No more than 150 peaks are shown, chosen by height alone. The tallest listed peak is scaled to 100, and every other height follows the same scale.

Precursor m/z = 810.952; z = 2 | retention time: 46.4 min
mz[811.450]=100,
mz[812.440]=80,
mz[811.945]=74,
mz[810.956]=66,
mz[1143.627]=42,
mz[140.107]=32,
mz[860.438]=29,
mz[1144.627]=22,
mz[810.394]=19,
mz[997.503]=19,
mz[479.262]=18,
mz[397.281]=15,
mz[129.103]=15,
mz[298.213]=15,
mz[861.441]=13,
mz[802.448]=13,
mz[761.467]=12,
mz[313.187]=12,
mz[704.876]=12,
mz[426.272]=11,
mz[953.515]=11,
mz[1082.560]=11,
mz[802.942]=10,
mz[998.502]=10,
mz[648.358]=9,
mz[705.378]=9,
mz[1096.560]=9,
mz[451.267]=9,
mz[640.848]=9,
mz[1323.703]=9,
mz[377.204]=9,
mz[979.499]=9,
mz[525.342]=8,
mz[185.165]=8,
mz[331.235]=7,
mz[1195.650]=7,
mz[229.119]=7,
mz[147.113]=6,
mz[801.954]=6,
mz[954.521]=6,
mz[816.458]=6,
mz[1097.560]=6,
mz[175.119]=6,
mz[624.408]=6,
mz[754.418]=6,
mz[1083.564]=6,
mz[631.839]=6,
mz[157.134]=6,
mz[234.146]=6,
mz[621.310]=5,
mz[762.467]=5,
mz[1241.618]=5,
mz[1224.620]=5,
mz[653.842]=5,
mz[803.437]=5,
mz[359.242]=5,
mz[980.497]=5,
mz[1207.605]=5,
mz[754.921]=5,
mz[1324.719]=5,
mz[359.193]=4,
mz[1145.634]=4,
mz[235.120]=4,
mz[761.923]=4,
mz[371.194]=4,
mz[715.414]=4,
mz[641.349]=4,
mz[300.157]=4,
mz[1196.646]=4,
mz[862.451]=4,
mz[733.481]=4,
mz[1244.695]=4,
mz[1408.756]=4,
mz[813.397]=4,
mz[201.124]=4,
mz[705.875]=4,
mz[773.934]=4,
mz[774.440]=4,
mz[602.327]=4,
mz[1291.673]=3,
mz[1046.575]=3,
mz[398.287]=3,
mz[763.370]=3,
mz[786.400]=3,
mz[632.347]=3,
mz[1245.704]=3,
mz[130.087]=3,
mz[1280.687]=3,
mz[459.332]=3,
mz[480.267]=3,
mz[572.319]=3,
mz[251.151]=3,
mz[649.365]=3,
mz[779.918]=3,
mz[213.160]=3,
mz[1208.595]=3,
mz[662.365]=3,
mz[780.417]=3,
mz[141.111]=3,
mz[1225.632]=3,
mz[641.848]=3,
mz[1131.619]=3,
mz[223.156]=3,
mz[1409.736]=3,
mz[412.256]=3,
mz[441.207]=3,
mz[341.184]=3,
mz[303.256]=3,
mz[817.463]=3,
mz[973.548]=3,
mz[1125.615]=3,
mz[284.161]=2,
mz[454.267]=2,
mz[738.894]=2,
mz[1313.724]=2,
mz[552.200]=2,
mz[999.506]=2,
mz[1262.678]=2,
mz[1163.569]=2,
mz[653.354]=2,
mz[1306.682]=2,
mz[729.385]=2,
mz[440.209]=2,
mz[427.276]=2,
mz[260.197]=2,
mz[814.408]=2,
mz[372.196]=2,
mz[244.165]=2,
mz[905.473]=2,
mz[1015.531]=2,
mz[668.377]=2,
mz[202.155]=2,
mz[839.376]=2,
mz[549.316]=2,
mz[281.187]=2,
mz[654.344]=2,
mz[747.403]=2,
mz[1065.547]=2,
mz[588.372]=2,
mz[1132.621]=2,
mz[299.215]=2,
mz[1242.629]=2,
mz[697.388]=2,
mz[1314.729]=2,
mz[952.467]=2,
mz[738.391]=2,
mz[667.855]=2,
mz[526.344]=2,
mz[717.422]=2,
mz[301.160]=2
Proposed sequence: LK[Propionyl]QIEHTLNEK[Propionyl]R, probability 90%
Calculated mass: 1619.8995 Da
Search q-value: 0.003
Stretches of unproven order: N9-E10
Marked peaks:
precursor 2+: 810.956
b2: 298.213
precursor-NH3 2+: 802.448
b3: 426.272
y7: 953.515
y8: 1082.560
y10: 1323.703
y9: 1195.650
precursor-H2O 2+: 801.954
y7 isotope: 954.521
y6: 816.458
y1: 175.119
y11 2+: 754.418
y8 isotope: 1083.564
b10 2+: 631.839
y10-NH3 2+: 653.842
y2: 359.242
y11 2+ isotope: 754.921
int QIE: 371.194
y5: 715.414
y9 isotope: 1196.646
y4: 602.327
y6 isotope: 817.463
b10: 1262.678
y10-H2O 2+: 653.354
y10-NH3: 1306.682
b3 isotope: 427.276
int QIE isotope: 372.196
b2-NH3: 281.187
y10-NH3 2+ isotope: 654.344
b2 isotope: 299.215

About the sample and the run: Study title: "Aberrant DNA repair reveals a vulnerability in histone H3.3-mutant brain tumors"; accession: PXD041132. Organism: Homo sapiens. Recorded for this sample: strain: U2OS; material: cells (histone gel bands from total extract). Protein digestion was performed with trypsin. Fragment spectra were generated by HCD and measured on Q Exactive HF.